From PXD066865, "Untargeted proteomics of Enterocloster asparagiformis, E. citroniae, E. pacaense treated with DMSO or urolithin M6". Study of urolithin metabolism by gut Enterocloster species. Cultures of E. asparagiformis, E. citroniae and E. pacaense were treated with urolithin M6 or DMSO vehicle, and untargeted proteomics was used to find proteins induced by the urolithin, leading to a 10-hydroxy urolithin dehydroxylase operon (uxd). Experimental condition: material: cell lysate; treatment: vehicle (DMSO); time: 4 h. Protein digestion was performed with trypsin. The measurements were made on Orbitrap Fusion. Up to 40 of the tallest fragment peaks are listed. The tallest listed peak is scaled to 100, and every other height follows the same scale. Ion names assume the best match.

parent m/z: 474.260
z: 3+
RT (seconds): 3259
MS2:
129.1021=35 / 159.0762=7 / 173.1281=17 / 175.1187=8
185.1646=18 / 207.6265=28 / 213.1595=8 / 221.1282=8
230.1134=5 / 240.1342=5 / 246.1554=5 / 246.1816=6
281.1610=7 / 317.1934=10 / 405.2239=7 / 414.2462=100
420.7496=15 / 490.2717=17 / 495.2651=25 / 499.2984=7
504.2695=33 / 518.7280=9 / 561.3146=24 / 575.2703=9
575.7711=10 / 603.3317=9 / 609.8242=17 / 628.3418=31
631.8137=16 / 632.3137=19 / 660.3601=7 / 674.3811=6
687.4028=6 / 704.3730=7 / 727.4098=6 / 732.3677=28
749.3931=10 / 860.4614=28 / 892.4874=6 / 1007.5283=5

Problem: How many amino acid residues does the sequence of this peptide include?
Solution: It has 12 residues.

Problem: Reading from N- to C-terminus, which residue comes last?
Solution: Arginine, symbol R.

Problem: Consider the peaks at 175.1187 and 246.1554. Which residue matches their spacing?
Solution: The gap is 71.0367, which matches alanine (A), residue mass 71.0371.

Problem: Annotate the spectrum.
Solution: 175.1187 -> y1 +R; 246.1554 -> y2 +A; 317.1934 -> y3 +A; 414.2462 -> y4 +P; 207.6265 -> y4^2; 561.3146 -> y5 +F; 281.1610 -> y5^2; 660.3601 -> y11^2; 405.2239 -> b3 +TFR; 732.3677 -> b6 +PTE; 860.4614 -> b7 +K; 1007.5283 -> b8 +F; 504.2695 -> b8^2; 495.2651 -> b8-18^2; 221.1282 -> a2; 704.3730 -> a6; 240.1342 -> int(PAA)

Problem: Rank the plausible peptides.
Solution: TFRPTEKFPAAR
Confidence in the match: 99%

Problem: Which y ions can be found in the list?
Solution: y1, y2, y3, y4, y5 and y11.

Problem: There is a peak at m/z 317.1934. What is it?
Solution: m/z 317.1934 corresponds to y3, i.e. the last 3 residues (AAR), charge 1+.

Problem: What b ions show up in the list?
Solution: b3, b6, b7 and b8.

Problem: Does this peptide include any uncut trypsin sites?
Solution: Yes, 1; the enzyme did not cut after K7.